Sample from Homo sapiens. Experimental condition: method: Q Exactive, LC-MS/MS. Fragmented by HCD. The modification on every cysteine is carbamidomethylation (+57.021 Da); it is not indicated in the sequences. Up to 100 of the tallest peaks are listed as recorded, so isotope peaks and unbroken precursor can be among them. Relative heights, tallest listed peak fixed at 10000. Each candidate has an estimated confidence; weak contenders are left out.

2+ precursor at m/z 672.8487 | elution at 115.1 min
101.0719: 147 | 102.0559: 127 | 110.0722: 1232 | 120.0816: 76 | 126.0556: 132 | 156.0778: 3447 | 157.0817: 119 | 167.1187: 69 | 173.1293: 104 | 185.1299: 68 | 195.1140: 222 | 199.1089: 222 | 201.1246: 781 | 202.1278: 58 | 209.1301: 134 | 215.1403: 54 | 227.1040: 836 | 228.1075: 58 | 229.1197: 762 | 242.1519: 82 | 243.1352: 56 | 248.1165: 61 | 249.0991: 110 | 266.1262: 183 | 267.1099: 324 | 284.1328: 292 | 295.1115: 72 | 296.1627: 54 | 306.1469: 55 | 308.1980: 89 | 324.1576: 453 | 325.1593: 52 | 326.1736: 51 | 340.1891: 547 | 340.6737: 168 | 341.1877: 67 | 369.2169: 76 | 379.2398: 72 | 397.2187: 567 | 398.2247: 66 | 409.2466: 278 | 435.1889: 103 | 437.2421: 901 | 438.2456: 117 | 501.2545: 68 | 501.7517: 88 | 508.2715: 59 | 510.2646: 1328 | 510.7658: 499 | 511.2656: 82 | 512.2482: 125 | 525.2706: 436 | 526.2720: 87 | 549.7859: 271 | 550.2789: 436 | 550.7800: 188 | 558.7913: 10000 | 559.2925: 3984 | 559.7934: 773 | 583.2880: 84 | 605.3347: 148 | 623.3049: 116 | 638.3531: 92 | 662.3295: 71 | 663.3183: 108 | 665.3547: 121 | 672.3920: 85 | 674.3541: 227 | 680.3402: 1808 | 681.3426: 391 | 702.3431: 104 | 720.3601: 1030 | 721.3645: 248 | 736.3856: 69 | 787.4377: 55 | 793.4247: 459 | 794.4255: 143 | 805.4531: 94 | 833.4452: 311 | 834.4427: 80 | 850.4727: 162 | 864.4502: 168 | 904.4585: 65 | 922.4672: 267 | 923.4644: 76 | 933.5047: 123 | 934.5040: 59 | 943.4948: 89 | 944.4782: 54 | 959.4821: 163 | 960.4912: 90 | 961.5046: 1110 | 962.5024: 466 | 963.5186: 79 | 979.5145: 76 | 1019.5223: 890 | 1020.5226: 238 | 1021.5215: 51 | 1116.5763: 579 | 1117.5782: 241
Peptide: VEPPELPADLQH
Confidence: 99%
Mods: none
Calculated mass: 1343.6721 Da
Precursor error: +8.0 ppm
Matched intensity: 85%
Protein match: Protein THEM6 (THEM6, Q8WUY1)
Residues whose order the peaks leave open: V1-E2, L10-Q11
Fragment matches:
  101.07 Imm-Q
  102.06 Imm-E
  110.07 Imm-H
  156.08 y1
  157.08 y1 iso1
  167.12 internal PP-CO
  195.11 internal PP
  199.11 internal EP-CO
  201.12 a2
  202.13 a2 iso1
  215.14 internal EL-CO
  227.10 internal EP
  228.11 internal EP iso1
  229.12 b2
  242.15 internal LQ
  243.14 internal EL
  266.13 y2-H2O
  267.11 y2-NH3
  306.15 internal EPP-H2O
  324.16 internal EPP
  325.16 internal EPP iso1
  326.17 b3
  340.19 internal PEL
  340.67 y6 2+
  397.22 y3
  398.22 y3 iso1
  437.24 internal PPEL
  438.25 internal PPEL iso1
  501.25 y9-H2O 2+
  501.75 y9-NH3 2+
  510.26 y9 2+
  510.77 y9 2+ iso1
  511.27 y9 2+ iso2
  512.25 y4
  525.27 internal PADLQ
  526.27 internal PADLQ iso1
  549.79 y10-H2O 2+
  550.28 y10-NH3 2+
  550.78 y10-NH3 2+ iso1
  558.79 y10 2+
  559.29 y10 2+ iso1
  559.79 y10 2+ iso2
  583.29 y5
  605.33 internal PPELPA
  623.30 internal PELPAD
  662.33 y6-H2O
  663.32 y6-NH3
  665.35 b6
  680.34 y6
  681.34 y6 iso1
  793.42 y7
  794.43 y7 iso1
  805.45 a8
  833.45 b8
  834.44 b8 iso1
  904.46 y8-H2O
  922.47 y8
  923.46 y8 iso1
  1019.52 y9
  1020.52 y9 iso1
  1021.52 y9 iso2
  1116.58 y10
  1117.58 y10 iso1